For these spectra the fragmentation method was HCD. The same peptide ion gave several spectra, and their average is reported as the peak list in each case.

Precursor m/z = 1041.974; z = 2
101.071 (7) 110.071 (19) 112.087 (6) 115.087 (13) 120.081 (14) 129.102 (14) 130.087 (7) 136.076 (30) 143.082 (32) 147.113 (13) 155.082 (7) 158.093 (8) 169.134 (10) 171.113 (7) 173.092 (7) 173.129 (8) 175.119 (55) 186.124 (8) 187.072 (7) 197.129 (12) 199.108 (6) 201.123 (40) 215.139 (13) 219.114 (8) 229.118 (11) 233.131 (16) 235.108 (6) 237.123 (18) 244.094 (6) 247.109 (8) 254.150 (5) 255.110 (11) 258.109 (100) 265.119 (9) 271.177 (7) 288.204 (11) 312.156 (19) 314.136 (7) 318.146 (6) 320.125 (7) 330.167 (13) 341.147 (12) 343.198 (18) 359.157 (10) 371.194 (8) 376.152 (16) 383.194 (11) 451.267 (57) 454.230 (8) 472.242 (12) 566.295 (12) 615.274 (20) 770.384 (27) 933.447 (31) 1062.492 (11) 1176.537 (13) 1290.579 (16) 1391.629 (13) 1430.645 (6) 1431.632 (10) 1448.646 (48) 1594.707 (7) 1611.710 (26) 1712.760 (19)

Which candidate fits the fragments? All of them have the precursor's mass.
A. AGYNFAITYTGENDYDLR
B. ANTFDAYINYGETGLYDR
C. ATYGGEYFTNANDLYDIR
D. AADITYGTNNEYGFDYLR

D (AADITYGTNNEYGFDYLR). Matched ions (b and y): 3 for A, 2 for B, 4 for C and 17 for D.

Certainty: 99%
Assignments:
imm(R-NH3) 112.087
a2 115.087
imm(F) 120.081
imm(Y) 136.076
b2 143.082
y1-NH3 158.093
y1 175.119
internal-AD 187.072
internal-IT-H2O 197.129
internal-DI-CO 201.123
internal-IT 215.139
internal-DI 229.118
internal-TY-CO 237.123
internal-NE 244.094
internal-TY-H2O 247.109
b3 258.109
internal-TY 265.119
y2-NH3 271.177
y2 288.204
internal-DIT-H2O 312.156
internal-GFD 320.125
internal-DIT 330.167
a4 343.198
b4 371.194
y3 451.267
b5-H2O 454.230
b5 472.242
y4 566.295
y6 770.384
y7 933.447
y8 1062.492
y9 1176.537
y10 1290.579
y11 1391.629
y12-H2O 1430.645
y12-NH3 1431.632
y12 1448.646
y13 1611.710
y14 1712.760